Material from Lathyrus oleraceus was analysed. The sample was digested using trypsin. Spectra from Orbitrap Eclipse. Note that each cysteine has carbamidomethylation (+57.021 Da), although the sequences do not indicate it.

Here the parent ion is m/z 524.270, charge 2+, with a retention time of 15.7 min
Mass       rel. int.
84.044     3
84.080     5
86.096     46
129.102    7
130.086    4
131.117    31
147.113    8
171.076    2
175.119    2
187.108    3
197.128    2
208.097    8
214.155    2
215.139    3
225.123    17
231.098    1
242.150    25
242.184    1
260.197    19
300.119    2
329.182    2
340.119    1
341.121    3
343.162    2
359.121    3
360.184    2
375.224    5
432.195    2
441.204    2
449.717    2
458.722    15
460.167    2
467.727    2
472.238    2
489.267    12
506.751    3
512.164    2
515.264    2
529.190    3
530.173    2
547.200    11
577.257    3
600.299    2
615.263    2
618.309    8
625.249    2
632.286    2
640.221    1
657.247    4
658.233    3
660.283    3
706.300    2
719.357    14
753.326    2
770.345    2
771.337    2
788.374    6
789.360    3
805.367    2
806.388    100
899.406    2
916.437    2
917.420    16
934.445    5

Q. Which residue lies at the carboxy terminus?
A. K = lysine.

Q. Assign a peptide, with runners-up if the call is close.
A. LQSTENDLK
Estimated probability: 99%

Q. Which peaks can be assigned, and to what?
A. 84.044 [immonium E-H2O] | 84.080 [immonium K-NH3] | 86.096 [immonium L/I] | 129.102 [y1-H2O] | 130.086 [y1-NH3] | 147.113 [y1] | 214.155 [a2] | 225.123 [b2-NH3] | 231.098 [int TE] | 242.150 [b2] | 242.184 [y2-H2O] | 260.197 [y2] | 329.182 [b3] | 343.162 [int NDL] | 359.121 [int END] | 360.184 [y6²⁺] | 375.224 [y3] | 458.722 [y8-H2O²⁺] | 460.167 [int TEND] | 467.727 [y8²⁺] | 472.238 [y4-NH3] | 489.267 [y4] | 515.264 [precursor-H2O²⁺] | 600.299 [y5-H2O] | 618.309 [y5] | 719.357 [y6] | 788.374 [y7-H2O] | 789.360 [y7-NH3] | 806.388 [y7] | 916.437 [y8-H2O] | 917.420 [y8-NH3] | 934.445 [y8]

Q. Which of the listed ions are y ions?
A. y1, y2, y3, y4, y5, y6, y7 and y8.

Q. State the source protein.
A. Uncharacterized protein (KIW84_074098, A0A9D4VSV0, Pisum sativum), residues 744 to 752.

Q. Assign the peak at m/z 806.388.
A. m/z 806.388 = y7; the last 7 residues (STENDLK), charge 1+.